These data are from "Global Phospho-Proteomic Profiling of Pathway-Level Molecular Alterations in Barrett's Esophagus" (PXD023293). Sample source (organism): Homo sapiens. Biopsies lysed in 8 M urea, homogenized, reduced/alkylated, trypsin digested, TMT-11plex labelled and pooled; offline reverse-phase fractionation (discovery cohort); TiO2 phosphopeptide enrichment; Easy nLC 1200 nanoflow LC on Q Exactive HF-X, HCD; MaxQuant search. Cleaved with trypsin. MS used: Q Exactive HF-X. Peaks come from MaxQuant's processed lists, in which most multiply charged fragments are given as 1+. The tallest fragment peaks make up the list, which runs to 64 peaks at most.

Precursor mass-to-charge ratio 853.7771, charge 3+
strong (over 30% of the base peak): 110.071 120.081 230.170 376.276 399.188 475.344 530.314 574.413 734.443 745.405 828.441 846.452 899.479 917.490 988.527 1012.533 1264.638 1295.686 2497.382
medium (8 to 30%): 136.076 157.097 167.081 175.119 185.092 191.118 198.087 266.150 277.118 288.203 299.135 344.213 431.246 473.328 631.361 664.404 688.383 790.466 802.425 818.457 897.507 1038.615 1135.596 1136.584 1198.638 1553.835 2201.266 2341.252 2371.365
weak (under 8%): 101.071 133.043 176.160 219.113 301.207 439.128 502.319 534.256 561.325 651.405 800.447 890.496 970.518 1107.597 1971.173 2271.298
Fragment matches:
- y1, 376.28
- y2, 475.34
- y3, 574.41
- y4, 734.44
- y5, 897.51
- y6, 1012.53
- y8, 1198.64
- y9, 1295.69
- b1, 344.21
- b2, 431.25
- b3, 530.31
- b4, 631.36
- b5, 688.38
- b6, 745.41
- b7, 846.45
- b8, 917.49
- b9, 988.53
- b10, 1135.60
- b11, 1264.64
- b7-H2O, 828.44
- b8-H2O, 899.48
- b9-H2O, 970.52
- a3, 502.32
- a7, 818.46
- a10, 1107.60
- internal PS-CO, 157.10
- internal PS-H2O, 167.08
- internal PS, 185.09
- internal AF-CO, 191.12
- internal AF, 219.11
- internal FE, 277.12
- internal PSVD, 399.19
- internal DYC(cam), 439.13
- immonium F, 120.08
- immonium C(cam), 133.04
- immonium Y, 136.08
- tag ion, 230.17
Proposed peptide: (tmt)-NSVTGGTAAFEPSVDYC(cam)VVK(tmt) - confident
Calculated mass: 2558.3092 Da
Mass error: +0.1 ppm
Bond coverage: 18 of 19
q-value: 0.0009
Protein's organism: Homo sapiens
Order not shown by the fragments: S13-V14